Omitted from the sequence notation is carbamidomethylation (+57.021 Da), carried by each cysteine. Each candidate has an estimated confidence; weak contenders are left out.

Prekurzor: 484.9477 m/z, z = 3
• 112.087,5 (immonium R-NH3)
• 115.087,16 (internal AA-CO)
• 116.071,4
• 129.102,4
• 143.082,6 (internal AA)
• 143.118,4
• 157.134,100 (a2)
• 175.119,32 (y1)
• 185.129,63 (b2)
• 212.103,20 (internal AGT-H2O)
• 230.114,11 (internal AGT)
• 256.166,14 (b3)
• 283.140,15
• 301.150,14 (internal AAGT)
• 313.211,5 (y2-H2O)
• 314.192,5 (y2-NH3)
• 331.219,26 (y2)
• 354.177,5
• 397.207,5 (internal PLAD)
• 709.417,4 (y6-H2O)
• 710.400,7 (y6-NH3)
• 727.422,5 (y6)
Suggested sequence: ALAAGTAVAPLADRR
Confidence: 90%
Mods: none
Elemental formula: C62H109N21O19
Precursor error: +0.3 ppm
Bond coverage: 5 of 14
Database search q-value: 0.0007
Neutral mass: 1451.821 Da

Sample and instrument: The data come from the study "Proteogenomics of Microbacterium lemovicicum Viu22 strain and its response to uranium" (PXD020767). The sample was taken from Microbacterium sp. LEw-1055. Sample conditions: strain: Viu22. Protease: trypsin. Acquisition instrument: Q Exactive HF.